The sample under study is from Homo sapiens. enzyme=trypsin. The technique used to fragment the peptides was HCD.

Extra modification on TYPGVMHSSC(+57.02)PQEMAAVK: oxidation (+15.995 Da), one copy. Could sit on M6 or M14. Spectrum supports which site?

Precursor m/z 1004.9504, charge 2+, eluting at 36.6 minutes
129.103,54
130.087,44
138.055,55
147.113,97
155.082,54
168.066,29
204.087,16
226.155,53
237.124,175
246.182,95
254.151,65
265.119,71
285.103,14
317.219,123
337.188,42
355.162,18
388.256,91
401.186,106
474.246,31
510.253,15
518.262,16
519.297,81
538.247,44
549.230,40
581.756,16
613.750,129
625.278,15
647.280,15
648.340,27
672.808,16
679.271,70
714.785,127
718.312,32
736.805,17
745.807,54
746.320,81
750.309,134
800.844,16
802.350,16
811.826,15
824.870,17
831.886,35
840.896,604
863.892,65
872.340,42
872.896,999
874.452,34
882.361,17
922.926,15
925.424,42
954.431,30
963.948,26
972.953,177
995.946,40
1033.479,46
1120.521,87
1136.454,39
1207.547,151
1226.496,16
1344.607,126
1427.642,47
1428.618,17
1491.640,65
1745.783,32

The peptide is TYPGVM(+15.99)HSSC(+57.02)PQEMAAVK; the site is M6. A modification at M6 accounts for y(10) at 1120.521, y(11) at 1207.547 and y(12) at 1344.607, whereas one at M14 does not.

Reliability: 99%
Peak assignments: y(1)-18 = 129.10; y(1)-17 = 130.09; y(1) = 147.11; internal PG = 155.08; a(2) = 237.12; y(2) = 246.18; internal PGV = 254.15; b(2) = 265.12; internal M(+15.99)H = 285.10; y(3) = 317.22; internal PQE = 355.16; y(4) = 388.26; b(4)-18 = 401.19; b(5) = 518.26; y(5) = 519.30; internal PGVM(+15.99)H = 538.25; internal PGVM(+15.99)HS = 625.28; y(6) = 648.34; y(12)(2+) = 672.81; b(13)-18(2+) = 736.81; b(13)(2+) = 745.81; y(13)(2+) = 746.32; b(7) = 802.35; y(16)-64(2+) = 840.90; y(16)-18(2+) = 863.89; y(16)(2+) = 872.90; b(16)(2+) = 882.36; y(17)(2+) = 954.43; precursor-64(2+) = 972.95; precursor-18(2+) = 995.95; y(9) = 1033.48; y(10) = 1120.52; b(10) = 1136.45; y(11) = 1207.55; y(12) = 1344.61; y(13)-64 = 1427.64; y(13) = 1491.64